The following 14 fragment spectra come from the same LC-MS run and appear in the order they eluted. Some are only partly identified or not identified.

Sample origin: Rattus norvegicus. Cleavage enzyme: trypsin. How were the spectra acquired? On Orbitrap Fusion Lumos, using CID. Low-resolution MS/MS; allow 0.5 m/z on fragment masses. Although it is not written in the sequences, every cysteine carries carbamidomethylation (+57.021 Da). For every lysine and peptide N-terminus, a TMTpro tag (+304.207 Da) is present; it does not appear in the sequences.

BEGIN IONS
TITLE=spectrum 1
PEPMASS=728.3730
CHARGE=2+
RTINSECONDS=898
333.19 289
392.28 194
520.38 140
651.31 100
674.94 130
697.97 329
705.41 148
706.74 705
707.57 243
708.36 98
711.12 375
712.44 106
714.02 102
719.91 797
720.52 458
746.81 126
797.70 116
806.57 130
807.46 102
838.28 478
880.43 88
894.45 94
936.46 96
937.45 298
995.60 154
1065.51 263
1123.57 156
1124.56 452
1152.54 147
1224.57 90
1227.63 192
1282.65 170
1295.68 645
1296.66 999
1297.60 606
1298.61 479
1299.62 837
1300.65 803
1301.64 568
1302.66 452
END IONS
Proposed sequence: SQGGATSTEGTR
Confidence: 70%
Other possibilities: n/a
Peak identities: 333.19 y3, 392.28 b1, 520.38 b2, 705.41 b5, 806.57 b6, 936.46 y10, 1123.57 b9

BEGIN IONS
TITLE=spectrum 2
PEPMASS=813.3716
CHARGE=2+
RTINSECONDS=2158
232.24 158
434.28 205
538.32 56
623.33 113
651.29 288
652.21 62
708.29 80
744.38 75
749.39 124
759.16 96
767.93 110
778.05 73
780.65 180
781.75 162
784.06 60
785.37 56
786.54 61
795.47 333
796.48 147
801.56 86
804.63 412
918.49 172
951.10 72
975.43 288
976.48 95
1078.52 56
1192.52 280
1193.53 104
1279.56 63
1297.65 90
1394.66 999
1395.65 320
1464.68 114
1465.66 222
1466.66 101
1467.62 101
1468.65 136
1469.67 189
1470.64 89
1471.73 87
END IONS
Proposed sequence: EGCPGLCNSN(+0.98)GR
Confidence: 95%
Other possibilities: n/a
Peak identities: 232.24 y2, 434.28 b1 or y4, 623.33 a3, 651.29 b3, 652.21 b3 M+1, 708.29 y6, 804.63 precursor-H2O²⁺, 918.49 b6, 975.43 y9, 976.48 y9 M+1, 1078.52 b7, 1192.52 y11 or b8, 1279.56 b9, 1394.66 b10, 1395.65 b10 M+1

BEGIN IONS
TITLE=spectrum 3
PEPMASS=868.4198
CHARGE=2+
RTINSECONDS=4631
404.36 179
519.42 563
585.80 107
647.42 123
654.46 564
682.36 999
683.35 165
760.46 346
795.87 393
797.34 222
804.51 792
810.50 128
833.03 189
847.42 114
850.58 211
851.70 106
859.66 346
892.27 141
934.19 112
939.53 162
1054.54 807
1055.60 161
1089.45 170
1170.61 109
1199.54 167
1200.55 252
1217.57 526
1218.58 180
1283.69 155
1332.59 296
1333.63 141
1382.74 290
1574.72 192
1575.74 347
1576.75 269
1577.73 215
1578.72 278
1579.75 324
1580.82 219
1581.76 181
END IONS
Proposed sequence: VDQYEDCYLAR
Confidence: 99%
Other possibilities: n/a
Peak identities: 404.36 b1, 519.42 b2, 647.42 b3, 682.36 y5, 683.35 y5 M+1, 797.34 y6, 810.50 b4, 859.66 precursor-H2O²⁺, 939.53 b5, 1054.54 b6, 1055.60 b6 M+1, 1089.45 y8, 1199.54 y9-H2O, 1200.55 y9-NH3, 1217.57 y9, 1218.58 y9 M+1, 1332.59 y10, 1333.63 y10 M+1

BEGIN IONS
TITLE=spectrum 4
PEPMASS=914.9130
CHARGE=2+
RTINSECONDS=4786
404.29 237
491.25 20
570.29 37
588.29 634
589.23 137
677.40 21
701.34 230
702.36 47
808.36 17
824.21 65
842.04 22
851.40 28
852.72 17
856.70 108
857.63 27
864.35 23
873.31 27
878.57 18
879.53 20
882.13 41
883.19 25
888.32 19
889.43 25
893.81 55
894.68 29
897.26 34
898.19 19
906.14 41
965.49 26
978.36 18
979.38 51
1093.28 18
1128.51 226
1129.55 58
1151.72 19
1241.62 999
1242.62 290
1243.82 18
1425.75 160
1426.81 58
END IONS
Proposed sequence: CQEENYLPSPCQ
Confidence: 99%
Other possibilities: n/a
Peak identities: 404.29 y3, 491.25 y4, 570.29 y5-H2O, 588.29 y5, 589.23 y5 M+1, 701.34 y6, 702.36 y6 M+1, 851.40 b4, 864.35 y7, 906.14 precursor-H2O²⁺, 965.49 b5, 1128.51 b6, 1129.55 b6 M+1, 1241.62 b7, 1242.62 b7 M+1, 1425.75 b9, 1426.81 b9 M+1

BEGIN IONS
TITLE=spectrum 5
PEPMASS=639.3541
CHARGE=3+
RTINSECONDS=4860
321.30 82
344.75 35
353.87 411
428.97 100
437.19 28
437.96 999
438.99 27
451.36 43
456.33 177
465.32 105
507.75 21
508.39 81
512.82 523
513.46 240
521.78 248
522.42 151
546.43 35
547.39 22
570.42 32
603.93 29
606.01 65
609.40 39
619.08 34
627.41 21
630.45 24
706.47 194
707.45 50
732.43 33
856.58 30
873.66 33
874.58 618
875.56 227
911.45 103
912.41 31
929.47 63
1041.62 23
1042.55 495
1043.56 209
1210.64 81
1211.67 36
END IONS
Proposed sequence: CFSETIPAPTGK
Confidence: 99%
Other possibilities: n/a
Peak identities: 353.87 y4²⁺, 428.97 y6-H2O²⁺, 437.19 a1, 437.96 y6²⁺, 451.36 y1, 465.32 b1, 508.39 y2, 512.82 b6-H2O²⁺, 521.78 b6²⁺, 570.42 b7²⁺, 606.01 b8²⁺, 706.47 y4, 707.45 y4 M+1, 856.58 y6-H2O, 874.58 y6, 875.56 y6 M+1, 911.45 b5-H2O, 912.41 b5-H2O M+1, 929.47 b5, 1042.55 b6, 1043.56 b6 M+1, 1210.64 b8, 1211.67 b8 M+1

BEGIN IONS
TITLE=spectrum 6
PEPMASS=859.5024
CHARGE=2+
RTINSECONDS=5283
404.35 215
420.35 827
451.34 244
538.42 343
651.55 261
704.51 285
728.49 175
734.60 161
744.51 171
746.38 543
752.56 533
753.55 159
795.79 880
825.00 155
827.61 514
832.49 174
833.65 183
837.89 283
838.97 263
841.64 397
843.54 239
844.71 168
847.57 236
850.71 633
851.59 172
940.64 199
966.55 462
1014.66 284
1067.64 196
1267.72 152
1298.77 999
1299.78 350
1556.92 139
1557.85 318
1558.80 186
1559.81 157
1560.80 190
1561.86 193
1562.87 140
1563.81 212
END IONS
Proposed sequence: N(+0.98)GNIYVTLSK
Confidence: 95%
Other possibilities: n/a
Peak identities: 420.35 b1, 451.34 y1, 538.42 y2, 651.55 y3, 704.51 b4, 734.60 y4-H2O, 752.56 y4, 753.55 y4 M+1, 833.65 y5-H2O, 850.71 precursor-H2O²⁺, 851.59 y5, 966.55 b6, 1014.66 y6, 1067.64 b7, 1267.72 b9, 1298.77 y9, 1299.78 y9 M+1

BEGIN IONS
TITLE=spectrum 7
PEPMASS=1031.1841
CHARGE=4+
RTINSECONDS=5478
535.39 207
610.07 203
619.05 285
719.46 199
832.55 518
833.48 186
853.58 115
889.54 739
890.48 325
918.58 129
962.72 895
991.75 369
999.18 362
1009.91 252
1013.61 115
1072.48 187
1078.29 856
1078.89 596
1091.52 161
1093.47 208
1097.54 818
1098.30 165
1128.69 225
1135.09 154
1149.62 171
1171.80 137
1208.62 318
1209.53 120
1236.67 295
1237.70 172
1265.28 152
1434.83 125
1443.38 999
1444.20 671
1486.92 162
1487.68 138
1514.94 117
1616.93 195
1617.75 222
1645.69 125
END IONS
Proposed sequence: ETPSLGPYSPCVLCTCN(+0.98)GHSETCDPETGVCDCR selected as M+1
Confidence: 90%
Other possibilities: n/a
Peak identities: 535.39 b2, 619.05 b9²⁺, 719.46 b4, 832.55 b5, 833.48 b5 M+1, 853.58 b13²⁺, 889.54 b6, 890.48 b6 M+1, 962.72 y24³⁺, 991.75 y25³⁺, 1078.29 y18²⁺ or y27³⁺, 1093.47 y9, 1097.54 y28³⁺, 1128.69 y19²⁺, 1135.09 y29³⁺, 1149.62 b8, 1208.62 y20²⁺ or y10, 1236.67 b9, 1237.70 b9 M+1, 1265.28 y21²⁺, 1443.38 y24²⁺, 1486.92 y25²⁺, 1514.94 b24²⁺, 1616.93 y27²⁺

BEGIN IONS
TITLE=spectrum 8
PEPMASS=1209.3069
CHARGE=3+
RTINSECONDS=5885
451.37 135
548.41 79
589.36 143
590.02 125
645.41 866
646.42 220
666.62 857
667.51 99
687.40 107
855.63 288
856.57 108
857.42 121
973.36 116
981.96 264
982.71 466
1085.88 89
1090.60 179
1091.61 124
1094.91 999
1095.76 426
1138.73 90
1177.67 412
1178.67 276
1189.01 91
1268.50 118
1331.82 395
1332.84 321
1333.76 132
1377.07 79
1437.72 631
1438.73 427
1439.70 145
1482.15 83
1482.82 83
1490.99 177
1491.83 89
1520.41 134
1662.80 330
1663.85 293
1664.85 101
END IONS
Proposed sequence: GPQPNYESPYPGAPTFGTQPGPPQPLPPK selected as M+1
Confidence: 85%
Other possibilities: n/a
Peak identities: 451.37 y1, 548.41 y2, 589.36 y8²⁺ or b8²⁺, 645.41 y3, 646.42 y3 M+1, 666.62 y10²⁺, 855.63 y5, 856.57 y5 M+1, 981.96 y16²⁺, 1090.60 b7, 1091.61 b7 M+1, 1094.91 y19²⁺, 1138.73 b19-H2O²⁺, 1177.67 y8 or b8, 1268.50 y22²⁺, 1331.82 y10, 1437.72 b10, 1438.73 b10 M+1, 1490.99 b26²⁺, 1662.80 b13, 1663.85 b13 M+1

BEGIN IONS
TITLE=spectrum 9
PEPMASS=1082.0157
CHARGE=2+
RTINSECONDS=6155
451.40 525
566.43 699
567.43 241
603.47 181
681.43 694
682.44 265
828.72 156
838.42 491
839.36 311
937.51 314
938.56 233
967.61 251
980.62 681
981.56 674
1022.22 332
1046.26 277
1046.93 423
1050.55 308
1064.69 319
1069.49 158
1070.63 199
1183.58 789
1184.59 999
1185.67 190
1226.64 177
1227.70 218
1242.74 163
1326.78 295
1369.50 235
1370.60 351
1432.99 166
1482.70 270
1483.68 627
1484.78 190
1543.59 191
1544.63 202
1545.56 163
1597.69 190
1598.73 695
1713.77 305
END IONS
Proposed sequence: ECEDVMDWIN(+0.98)DK
Confidence: 99%
Other possibilities: n/a
Peak identities: 451.40 y1, 566.43 y2, 567.43 y2 M+1, 681.43 y3, 682.44 y3 M+1, 838.42 b4, 839.36 b4 M+1, 937.51 b5, 938.56 b5 M+1, 980.62 y5, 1050.55 b6-H2O, 1183.58 b7, 1226.64 y7, 1369.50 b8, 1482.70 b9, 1597.69 b10

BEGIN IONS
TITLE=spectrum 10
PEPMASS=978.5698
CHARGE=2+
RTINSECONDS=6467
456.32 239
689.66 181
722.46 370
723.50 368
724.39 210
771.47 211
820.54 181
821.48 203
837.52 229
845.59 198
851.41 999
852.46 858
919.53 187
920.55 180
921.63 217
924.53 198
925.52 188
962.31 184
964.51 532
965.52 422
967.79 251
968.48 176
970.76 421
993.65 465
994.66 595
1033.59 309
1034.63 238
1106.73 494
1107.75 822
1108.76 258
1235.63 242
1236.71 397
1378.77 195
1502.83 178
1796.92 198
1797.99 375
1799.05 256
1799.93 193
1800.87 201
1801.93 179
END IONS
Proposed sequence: CIIEVLSN(+0.98)ALSK
Confidence: 55%
Other possibilities: n/a
Peak identities: 722.46 y4, 820.54 b4, 837.52 y5, 919.53 b5, 924.53 y6, 1378.77 y10

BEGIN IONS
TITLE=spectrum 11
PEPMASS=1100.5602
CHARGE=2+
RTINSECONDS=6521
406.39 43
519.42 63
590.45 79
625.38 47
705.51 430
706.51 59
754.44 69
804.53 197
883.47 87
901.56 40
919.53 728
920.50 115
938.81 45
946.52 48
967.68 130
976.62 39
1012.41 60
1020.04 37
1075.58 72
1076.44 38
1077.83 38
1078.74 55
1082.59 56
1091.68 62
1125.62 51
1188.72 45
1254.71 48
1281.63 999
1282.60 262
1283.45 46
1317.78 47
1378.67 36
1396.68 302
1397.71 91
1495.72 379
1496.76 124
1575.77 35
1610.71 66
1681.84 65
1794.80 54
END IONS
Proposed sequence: TLADVN(+0.98)GVIEEEFTMAR
Confidence: 99%
Other possibilities: n/a
Peak identities: 406.39 b1, 519.42 b2, 590.45 b3, 625.38 y5, 705.51 b4, 706.51 b4 M+1, 754.44 y6, 804.53 b5, 883.47 y7, 901.56 b6-H2O, 919.53 b6, 920.50 b6 M+1, 976.62 b7, 1012.41 y8, 1075.58 b8, 1076.44 b8 M+1, 1091.68 precursor-H2O²⁺, 1125.62 y9, 1188.72 b9, 1281.63 y11, 1282.60 y11 M+1, 1317.78 b10, 1378.67 y12-H2O, 1396.68 y12, 1397.71 y12 M+1, 1495.72 y13, 1496.76 y13 M+1, 1575.77 b12, 1610.71 y14, 1681.84 y15, 1794.80 y16

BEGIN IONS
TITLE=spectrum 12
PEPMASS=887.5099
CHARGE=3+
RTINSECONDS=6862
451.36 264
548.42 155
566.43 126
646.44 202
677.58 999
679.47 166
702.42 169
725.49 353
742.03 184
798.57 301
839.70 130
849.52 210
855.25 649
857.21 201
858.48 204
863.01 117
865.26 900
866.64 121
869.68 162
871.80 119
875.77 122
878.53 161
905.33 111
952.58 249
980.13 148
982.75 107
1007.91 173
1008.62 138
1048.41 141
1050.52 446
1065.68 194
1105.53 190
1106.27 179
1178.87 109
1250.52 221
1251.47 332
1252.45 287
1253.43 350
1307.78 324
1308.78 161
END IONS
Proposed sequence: ILDKCN(+0.98)EIISWLDK
Confidence: 98%
Other possibilities: n/a
Peak identities: 451.36 y1, 548.42 y2-H2O, 566.43 y2, 646.44 b3, 677.58 b6²⁺, 679.47 y3, 742.03 b7²⁺, 798.57 b8²⁺, 855.25 b9²⁺, 952.58 y5, 982.75 b11-H2O²⁺, 1048.41 b12²⁺, 1065.68 y6, 1105.53 b13²⁺, 1178.87 y7, 1307.78 y8, 1308.78 y8 M+1

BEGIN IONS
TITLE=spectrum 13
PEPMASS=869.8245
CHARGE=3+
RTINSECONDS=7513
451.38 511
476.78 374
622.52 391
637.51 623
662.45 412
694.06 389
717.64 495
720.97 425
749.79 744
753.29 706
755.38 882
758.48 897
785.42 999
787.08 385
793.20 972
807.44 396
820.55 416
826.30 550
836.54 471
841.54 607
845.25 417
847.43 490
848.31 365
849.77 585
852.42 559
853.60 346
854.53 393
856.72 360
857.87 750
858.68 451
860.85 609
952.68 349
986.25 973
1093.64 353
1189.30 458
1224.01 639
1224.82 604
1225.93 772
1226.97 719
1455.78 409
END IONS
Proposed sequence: not identified

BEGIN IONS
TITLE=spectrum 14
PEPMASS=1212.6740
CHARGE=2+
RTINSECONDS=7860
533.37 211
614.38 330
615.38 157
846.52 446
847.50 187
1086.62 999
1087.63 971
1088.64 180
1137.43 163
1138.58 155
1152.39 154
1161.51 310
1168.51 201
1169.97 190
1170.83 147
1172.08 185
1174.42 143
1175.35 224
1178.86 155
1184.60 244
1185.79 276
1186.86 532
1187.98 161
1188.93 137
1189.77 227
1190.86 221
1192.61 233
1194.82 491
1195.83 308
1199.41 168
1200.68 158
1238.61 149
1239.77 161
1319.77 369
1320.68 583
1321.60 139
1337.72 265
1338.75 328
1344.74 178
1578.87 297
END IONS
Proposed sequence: LDVVDSFGTVPFLDYK selected as M+1
Confidence: 90%
Other possibilities: n/a
Peak identities: 533.37 b2, 614.38 y2, 615.38 y2 M+1, 846.52 b5, 847.50 b5 M+1, 1086.62 y6, 1185.79 y7, 1238.61 b9, 1319.77 b10-H2O, 1337.72 b10